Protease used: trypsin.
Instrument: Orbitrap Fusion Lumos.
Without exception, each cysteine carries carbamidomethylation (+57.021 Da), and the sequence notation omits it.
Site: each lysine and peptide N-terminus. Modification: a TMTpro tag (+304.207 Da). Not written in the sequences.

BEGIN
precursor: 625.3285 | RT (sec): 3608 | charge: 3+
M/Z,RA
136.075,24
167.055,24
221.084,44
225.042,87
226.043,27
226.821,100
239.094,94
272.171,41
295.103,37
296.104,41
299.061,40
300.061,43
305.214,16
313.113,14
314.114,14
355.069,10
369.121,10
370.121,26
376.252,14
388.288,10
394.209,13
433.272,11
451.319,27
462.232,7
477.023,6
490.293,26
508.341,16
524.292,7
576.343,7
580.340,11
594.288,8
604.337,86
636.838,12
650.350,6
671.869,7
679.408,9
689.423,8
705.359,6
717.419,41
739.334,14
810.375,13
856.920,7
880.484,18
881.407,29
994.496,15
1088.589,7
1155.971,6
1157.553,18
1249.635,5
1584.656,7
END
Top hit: ANNIYLAANYGETR
Confidence: 99%
Runners-up: -
Elemental formula: C76[13C]7H129N21[15N]2O26
Calculated monoisotopic mass: 1872.9655 Da
Precursor error: -1.0 ppm
Bonds covered: 9 of 13
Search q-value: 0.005
Neutral mass: 1872.964 Da
Residues the ladder does not order: N9-Y10, G11-R14
Peaks accounted for: y4 (462.232), y6 (739.334), y7 (810.375), y8 (881.407), y9 (994.496), y10 (1157.553), b1 (376.252), b2 (490.293), b3 (604.337), b4 (717.419), b5 (880.484), a3 (576.343), a4 (689.423), immonium Y (136.075), cleaved tag (305.214)